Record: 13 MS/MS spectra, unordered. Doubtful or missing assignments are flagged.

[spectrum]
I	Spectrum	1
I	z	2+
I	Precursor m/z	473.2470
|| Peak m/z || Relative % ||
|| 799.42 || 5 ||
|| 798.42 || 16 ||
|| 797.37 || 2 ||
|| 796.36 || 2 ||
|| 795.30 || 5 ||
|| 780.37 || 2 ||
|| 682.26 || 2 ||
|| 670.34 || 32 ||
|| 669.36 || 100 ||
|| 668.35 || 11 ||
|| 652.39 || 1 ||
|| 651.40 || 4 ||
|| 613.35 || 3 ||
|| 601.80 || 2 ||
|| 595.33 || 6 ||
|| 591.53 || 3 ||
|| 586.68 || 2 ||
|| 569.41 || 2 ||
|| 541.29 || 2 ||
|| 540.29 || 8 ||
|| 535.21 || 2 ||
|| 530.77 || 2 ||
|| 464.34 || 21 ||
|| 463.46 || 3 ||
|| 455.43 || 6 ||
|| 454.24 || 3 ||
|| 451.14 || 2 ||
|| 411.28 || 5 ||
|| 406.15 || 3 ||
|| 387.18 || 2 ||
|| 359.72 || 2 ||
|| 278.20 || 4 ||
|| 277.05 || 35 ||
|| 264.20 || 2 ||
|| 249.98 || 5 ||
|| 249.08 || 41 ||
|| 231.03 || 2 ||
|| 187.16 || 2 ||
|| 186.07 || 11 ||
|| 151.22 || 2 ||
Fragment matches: y5 (669.36) | a2 (249.08) | b2 (277.05) | y5 iso1 (670.34) | parent-H2O(2+) (464.34) | y6 (798.42) | y4 (540.29) | b6 (795.30) | y6 iso1 (799.42) | y3 (411.28) | y5-H2O (651.40) | b3 (406.15) | y1 (151.22) | y2 (264.20) | b5 (682.26) | y6-H2O (780.37) | b4 (535.21) | b6 iso1 (796.36) | y4 iso1 (541.29)
ID: FEEEFIK[+4.0251]
Estimated probability: 99%
Organism: Homo sapiens; Stretches of unproven order: none

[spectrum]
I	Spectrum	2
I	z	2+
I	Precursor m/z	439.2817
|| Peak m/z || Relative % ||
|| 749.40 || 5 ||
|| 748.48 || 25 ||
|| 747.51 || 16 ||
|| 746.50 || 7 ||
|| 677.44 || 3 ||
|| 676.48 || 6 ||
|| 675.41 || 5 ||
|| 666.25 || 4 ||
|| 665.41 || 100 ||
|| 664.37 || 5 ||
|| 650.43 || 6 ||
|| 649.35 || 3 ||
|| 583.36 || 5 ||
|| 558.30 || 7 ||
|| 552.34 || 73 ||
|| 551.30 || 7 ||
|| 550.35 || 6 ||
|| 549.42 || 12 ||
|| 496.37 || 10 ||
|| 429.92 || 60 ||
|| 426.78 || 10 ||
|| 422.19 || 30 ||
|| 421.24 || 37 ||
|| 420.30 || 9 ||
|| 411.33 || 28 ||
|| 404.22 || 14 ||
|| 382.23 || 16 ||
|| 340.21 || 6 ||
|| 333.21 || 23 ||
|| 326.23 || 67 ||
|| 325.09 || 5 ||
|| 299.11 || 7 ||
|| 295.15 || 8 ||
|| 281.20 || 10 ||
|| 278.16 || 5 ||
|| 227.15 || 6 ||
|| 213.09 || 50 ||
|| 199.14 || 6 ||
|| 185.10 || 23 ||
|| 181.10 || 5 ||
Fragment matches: y7 (665.41) | y6 (552.34) | b3 (326.23) | parent-H2O(2+) (429.92) | b2 (213.09) | b4-H2O or y5-H2O (421.24) | a4 (411.33) | a2 (185.10) | y7(2+) (333.21) | y4 (382.23) | b5 (496.37) | y3 (295.15) | y1 (181.10) | y3-NH3 (278.16) | b6 (583.36) | y7 iso1 (666.25)
ID: VLIIGSGGR[+6.0201]
Estimated probability: 99%
Organism: Homo sapiens; Stretches of unproven order: V1-L2, I4-G5

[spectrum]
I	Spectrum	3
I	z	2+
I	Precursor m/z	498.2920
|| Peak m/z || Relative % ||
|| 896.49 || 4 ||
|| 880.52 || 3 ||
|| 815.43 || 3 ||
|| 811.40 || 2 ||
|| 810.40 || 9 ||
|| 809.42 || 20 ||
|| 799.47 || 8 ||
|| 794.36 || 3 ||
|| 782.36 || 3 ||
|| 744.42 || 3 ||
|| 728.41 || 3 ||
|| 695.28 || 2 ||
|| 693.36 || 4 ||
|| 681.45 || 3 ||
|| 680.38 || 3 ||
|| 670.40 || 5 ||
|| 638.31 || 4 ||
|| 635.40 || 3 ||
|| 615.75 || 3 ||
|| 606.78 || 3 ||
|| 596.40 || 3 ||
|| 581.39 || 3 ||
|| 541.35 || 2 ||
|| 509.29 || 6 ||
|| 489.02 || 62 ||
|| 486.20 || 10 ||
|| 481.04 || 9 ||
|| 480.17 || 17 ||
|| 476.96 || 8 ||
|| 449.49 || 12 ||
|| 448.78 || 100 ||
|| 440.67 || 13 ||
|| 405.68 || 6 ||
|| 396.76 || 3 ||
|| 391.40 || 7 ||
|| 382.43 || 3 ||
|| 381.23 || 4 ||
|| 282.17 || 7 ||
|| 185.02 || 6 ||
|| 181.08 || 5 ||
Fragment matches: y7(2+) (448.78) | parent-H2O(2+) (489.02) | y6 (799.47) | y5 (670.40) | y1 (181.08) | y7 (896.49) | y6-NH3 (782.36) | b7 (815.43) | y4 (541.35)
ID: VPEEDLK[+4.0251]R[+6.0201]
Estimated probability: 99%
Organism: Homo sapiens; Stretches of unproven order: D5-K7

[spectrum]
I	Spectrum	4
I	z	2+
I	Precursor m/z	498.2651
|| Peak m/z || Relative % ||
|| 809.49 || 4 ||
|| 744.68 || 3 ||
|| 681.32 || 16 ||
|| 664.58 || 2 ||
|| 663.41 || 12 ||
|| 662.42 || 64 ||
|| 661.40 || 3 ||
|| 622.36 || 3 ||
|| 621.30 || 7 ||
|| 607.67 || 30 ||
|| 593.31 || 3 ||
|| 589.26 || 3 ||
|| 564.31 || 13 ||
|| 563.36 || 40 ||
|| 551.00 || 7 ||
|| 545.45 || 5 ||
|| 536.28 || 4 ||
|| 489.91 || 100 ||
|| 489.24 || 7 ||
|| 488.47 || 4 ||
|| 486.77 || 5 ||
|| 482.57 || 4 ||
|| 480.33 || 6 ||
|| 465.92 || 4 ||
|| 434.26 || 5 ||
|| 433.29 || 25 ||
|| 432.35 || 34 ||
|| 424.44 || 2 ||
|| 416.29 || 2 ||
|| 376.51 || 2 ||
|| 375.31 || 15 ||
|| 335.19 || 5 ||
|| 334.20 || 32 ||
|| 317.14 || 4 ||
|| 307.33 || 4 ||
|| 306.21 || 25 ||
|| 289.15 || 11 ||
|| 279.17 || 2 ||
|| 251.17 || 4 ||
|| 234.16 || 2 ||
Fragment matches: y6 (662.42) | y5 (563.36) | y4 (432.35) | b2 (334.20) | b3 (433.29) | a2 (306.21) | y3 (375.31) | b4 (564.31) | y6 iso1 (663.41) | b5 (621.30) | b3 iso1 (434.26) | a4 (536.28) | y7 (809.49) | a5 (593.31) | b5 iso1 (622.36) | b3-NH3 (416.29)
ID: WFVMGPPR[+6.0201]
Estimated probability: 99%
Organism: Homo sapiens; Stretches of unproven order: P6-R8

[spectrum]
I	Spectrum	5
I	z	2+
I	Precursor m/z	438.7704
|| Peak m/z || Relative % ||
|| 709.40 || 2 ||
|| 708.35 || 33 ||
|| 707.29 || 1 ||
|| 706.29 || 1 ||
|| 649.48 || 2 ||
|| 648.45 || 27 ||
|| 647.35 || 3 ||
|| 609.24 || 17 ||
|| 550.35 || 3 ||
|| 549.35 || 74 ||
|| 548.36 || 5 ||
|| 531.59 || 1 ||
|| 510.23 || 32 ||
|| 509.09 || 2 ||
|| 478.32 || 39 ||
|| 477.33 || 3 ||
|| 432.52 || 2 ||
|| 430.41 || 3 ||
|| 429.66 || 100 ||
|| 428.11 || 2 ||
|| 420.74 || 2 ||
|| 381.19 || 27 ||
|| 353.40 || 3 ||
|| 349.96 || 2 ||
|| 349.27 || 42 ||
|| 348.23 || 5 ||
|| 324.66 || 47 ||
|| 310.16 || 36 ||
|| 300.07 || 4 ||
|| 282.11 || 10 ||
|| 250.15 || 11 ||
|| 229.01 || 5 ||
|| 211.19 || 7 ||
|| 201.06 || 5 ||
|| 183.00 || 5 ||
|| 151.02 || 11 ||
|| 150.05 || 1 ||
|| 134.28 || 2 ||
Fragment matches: parent-H2O(2+) (429.66) | y5 (549.35) | y6(2+) (324.66) | y3 (349.27) | y4 (478.32) | b3-H2O (310.16) | b7-H2O (708.35) | b5-H2O (510.23) | b4-H2O (381.19) | y6 (648.45) | b6-H2O (609.24) | y2 (250.15) | y1 (151.02) | b2-H2O (211.19) | b2 (229.01) | a2 (201.06) | a3 (300.07) | y5 iso1 (550.35) | y6 iso1 (649.48)
ID: EVVAEVVK[+4.0251]
Estimated probability: 99%
Organism: Homo sapiens; Stretches of unproven order: E1-V2

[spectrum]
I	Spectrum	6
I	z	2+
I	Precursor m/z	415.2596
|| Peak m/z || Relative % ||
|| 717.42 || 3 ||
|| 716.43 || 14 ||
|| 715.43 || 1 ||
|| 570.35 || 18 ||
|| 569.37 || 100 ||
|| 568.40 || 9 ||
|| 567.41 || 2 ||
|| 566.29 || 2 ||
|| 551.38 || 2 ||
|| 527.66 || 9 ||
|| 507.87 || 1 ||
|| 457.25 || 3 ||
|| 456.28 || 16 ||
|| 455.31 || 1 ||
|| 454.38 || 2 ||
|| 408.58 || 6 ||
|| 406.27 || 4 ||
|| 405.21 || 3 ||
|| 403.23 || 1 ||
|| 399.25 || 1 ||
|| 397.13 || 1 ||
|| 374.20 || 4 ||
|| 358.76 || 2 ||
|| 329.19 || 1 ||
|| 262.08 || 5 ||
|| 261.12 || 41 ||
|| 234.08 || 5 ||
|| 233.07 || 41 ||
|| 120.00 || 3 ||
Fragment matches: y5 (569.37) | a2 (233.07) | b2 (261.12) | y5 iso1 (570.35) | y4 (456.28) | y6 (716.43) | parent-H2O(2+) (406.27) | b3 (374.20) | imm. F (120.00) | y6 iso1 (717.42) | y4 iso1 (457.25) | y5-H2O (551.38) | y3 (399.25)
ID: IFIGTFK[+4.0251]
Estimated probability: 99%
Stretches of unproven order: T5-K7

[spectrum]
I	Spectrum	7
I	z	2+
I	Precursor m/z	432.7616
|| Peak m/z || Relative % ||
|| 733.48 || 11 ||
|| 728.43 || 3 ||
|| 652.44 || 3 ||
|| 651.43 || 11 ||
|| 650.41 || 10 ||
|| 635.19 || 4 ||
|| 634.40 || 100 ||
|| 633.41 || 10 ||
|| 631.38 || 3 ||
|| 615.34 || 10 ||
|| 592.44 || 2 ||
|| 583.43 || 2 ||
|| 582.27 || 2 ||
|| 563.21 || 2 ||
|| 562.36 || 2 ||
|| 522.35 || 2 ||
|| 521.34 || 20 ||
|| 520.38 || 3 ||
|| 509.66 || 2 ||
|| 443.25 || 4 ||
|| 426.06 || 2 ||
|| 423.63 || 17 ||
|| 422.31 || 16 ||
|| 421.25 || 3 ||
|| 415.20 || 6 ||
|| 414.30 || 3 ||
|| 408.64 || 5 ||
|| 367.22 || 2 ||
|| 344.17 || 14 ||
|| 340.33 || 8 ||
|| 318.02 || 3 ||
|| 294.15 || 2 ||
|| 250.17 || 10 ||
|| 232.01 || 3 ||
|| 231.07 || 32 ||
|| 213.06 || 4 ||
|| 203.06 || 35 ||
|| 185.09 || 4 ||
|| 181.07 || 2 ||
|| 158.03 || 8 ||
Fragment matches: y6 (634.40) | a2 (203.06) | b2 (231.07) | y5 (521.34) | parent-H2O(2+) (423.63) | y4 (422.31) | b3 (344.17) | y7 (733.48) | b6 (615.34) | y2 (250.17) | b2-H2O (213.06) | b4 (443.25) | y5 iso1 (522.35)
ID: MVLVGDVK[+4.0251]
Estimated probability: 99%
Stretches of unproven order: G5-D6, V7-K8

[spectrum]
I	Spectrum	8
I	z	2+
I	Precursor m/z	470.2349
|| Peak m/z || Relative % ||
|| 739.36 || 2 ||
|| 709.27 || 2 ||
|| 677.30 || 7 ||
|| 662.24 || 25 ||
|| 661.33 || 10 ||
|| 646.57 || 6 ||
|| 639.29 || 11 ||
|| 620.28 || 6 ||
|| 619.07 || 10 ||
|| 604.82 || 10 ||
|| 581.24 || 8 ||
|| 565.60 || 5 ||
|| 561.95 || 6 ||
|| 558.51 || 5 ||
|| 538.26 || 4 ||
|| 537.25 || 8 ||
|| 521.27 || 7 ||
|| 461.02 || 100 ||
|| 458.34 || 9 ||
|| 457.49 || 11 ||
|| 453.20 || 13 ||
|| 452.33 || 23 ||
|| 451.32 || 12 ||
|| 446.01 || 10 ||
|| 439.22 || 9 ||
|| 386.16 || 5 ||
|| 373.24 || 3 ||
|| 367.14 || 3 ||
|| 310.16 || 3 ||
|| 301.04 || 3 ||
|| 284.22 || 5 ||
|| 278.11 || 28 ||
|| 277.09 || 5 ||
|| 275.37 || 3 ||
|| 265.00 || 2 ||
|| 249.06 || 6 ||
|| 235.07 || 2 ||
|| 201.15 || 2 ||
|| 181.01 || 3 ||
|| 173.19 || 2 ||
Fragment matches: parent-H2O(2+) (461.02) | y2 (278.11) | b6 (662.24) | y4 (521.27) | y6 (677.30) | y1 (181.01) | a2 (235.07)
ID: FDGVQDPR[+6.0201]
Estimated probability: 99%
Organism: Homo sapiens; Stretches of unproven order: F1-D2, G3-V4, Q5-D6

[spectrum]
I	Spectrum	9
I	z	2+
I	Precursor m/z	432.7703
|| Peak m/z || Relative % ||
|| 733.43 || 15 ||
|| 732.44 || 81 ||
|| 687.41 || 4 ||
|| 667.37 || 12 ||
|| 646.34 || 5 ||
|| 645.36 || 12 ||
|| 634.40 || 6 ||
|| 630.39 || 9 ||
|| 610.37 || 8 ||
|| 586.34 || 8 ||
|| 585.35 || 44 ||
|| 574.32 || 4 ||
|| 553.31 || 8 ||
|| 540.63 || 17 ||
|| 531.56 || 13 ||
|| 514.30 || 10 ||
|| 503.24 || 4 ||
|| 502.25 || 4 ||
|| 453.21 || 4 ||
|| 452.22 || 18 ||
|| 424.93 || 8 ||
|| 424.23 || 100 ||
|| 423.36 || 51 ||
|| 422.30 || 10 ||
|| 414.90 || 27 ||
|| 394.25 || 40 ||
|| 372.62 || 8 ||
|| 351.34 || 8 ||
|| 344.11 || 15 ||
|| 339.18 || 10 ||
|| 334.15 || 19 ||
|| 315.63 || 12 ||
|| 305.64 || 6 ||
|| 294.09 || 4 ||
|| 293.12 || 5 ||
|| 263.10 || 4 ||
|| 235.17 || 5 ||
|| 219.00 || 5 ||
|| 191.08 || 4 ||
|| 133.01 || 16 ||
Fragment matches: parent-H2O(2+) (424.23) | y6 (732.44) | y5 (585.35) | b3-NH3 or y3-NH3 (334.15) | y6 iso1 (733.43) | b6-NH3 (667.37) | y4 or b4 (514.30) | b5-NH3 (610.37) | y5 iso1 (586.34) | y5(2+) (293.12) | b2-NH3 (263.10)
ID: K[+4.0251]FAYLGR[+6.0201]
Estimated probability: 98%
Organism: Homo sapiens; Stretches of unproven order: A3-R7

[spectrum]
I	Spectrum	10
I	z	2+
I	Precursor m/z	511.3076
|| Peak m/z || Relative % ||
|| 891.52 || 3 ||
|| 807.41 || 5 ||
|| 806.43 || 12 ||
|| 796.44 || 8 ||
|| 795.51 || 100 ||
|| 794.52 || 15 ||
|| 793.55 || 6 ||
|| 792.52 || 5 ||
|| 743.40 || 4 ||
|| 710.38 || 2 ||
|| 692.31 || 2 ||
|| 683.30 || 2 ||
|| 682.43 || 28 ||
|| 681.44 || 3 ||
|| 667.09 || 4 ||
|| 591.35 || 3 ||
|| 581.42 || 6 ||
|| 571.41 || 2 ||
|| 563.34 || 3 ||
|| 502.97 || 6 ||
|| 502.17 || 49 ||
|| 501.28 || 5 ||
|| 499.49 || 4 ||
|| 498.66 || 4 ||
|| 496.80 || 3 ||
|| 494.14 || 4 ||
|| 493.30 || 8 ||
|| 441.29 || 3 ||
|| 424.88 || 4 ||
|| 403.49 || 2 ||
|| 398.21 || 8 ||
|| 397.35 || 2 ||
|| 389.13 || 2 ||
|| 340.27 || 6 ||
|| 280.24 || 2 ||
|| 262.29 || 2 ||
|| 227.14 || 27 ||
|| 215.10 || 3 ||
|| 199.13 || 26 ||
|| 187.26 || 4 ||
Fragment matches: y7 (795.51) | parent-H2O(2+) (502.17) | y6 (682.43) | b2 (227.14) | a2 (199.13) | y7 iso1 (796.44) | y7(2+) (398.21) | b3 (340.27) | y5 (581.42) | y5-H2O (563.34) | b4 (441.29) | b6-H2O (681.44) | y8-NH3 (891.52) | y6 iso1 (683.30)
ID: LIITEETAK[+4.0251]
Estimated probability: 65%

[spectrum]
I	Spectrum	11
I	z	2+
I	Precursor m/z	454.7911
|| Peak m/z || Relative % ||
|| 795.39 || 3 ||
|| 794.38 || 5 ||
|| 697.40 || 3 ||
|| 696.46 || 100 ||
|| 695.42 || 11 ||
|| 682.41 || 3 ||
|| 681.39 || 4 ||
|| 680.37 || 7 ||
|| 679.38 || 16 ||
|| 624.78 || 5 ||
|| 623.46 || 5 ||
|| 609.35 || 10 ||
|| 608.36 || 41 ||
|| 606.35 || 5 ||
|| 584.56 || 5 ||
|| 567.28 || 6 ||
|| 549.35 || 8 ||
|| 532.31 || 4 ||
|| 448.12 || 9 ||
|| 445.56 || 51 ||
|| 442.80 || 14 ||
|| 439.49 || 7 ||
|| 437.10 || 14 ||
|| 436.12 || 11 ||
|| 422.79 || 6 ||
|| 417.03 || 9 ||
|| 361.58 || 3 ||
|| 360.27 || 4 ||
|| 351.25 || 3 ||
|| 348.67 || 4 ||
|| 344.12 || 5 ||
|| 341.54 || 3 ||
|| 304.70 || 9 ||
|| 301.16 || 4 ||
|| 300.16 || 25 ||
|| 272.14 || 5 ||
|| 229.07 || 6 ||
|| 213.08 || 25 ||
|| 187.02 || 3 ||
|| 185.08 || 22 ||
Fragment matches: y6 (696.46) | parent-H2O(2+) (445.56) | b2 (213.08) | a2 (185.08) | y6-NH3 (679.38) | y4 (448.12) | y5 (549.35) | y6-NH3 iso1 (680.37) | y3-NH3 (344.12) | b3 (360.27) | y6(2+) (348.67) | y5-NH3 (532.31) | y6 iso1 (697.40)
ID: VIFTSPIK[+4.0251]
Estimated probability: 98%
Organism: Homo sapiens; Stretches of unproven order: V1-I2, S5-K8

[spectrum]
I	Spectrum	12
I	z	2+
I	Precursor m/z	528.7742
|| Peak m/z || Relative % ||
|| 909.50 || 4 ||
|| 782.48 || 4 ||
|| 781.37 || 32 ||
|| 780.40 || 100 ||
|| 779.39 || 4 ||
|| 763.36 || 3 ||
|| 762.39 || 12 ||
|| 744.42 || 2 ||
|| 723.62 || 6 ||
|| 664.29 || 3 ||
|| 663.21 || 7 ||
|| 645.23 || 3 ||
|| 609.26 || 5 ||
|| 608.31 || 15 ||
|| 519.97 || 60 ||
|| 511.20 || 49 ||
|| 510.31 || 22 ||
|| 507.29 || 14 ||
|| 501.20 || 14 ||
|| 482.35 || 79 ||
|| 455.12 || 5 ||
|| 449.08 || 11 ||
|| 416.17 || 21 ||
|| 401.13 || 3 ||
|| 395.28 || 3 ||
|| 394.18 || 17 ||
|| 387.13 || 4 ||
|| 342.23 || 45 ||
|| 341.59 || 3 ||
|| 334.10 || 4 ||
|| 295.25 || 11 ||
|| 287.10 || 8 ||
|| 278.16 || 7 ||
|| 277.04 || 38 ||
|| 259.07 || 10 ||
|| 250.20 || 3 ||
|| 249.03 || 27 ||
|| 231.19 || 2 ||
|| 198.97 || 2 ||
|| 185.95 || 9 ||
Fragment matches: y7 (780.40) | parent-H2O(2+) (519.97) | b2 (277.04) | y7 iso1 (781.37) | a2 (249.03) | y3 (394.18) | y5 (608.31) | y4 (507.29) | b7 or y7-H2O (762.39) | b4 (449.08) | y2 (295.25) | b2-H2O (259.07) | b6 (663.21) | y5 iso1 (609.26) | y8(2+) (455.12) | b3 (334.10) | y8 (909.50) | b6-H2O (645.23) | b6 iso1 (664.29) | y3 iso1 (395.28) | b7-H2O (744.42)
ID: FEGDTLVNR[+6.0201]
Estimated probability: 99%
Organism: Aequorea victoria; Stretches of unproven order: N8-R9

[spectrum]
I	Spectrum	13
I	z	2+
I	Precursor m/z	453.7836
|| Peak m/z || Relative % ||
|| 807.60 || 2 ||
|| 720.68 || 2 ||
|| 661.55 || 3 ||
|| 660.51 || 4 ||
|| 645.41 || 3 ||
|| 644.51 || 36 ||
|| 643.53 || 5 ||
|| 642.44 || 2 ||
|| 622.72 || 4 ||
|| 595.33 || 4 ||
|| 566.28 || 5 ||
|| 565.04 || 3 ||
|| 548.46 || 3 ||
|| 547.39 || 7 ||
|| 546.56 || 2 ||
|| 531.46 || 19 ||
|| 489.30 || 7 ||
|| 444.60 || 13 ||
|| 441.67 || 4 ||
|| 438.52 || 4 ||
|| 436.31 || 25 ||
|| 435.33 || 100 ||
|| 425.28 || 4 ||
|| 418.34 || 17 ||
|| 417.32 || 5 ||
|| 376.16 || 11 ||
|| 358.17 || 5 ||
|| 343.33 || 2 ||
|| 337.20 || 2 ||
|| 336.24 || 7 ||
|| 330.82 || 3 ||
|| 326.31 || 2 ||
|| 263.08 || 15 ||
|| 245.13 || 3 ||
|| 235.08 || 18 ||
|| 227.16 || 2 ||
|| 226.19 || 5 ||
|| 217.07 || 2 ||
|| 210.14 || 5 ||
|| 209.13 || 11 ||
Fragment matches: y6 (644.51) | y5 (531.46) | a2 (235.08) | y4 (418.34) | b2 (263.08) | parent-H2O(2+) (444.60) | b3 (376.16) | b4 (489.30) | b3-H2O (358.17) | b2-H2O (245.13) | y6 iso1 (645.41)
ID: DFLIPIGK[+4.0251]
Estimated probability: 55%

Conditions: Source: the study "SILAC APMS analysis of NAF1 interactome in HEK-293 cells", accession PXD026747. Organism of origin: Homo sapiens. Affinity purification of GFP-tagged H/ACA RNP proteins (NAF1, NHP2, GAR1) from inducible HEK293 cells with SILAC labelling against control cells without the tagged protein. The aim is to map the interactome and the assembly intermediates of box H/ACA RNPs. Recorded for this sample: strain: Flp-In T-REx 293; material: cells; time: 3 h induction. Proteolytic enzyme: trypsin. Spectra from LTQ Orbitrap Elite. Fragments were measured at unit resolution, so match them within 0.5 m/z.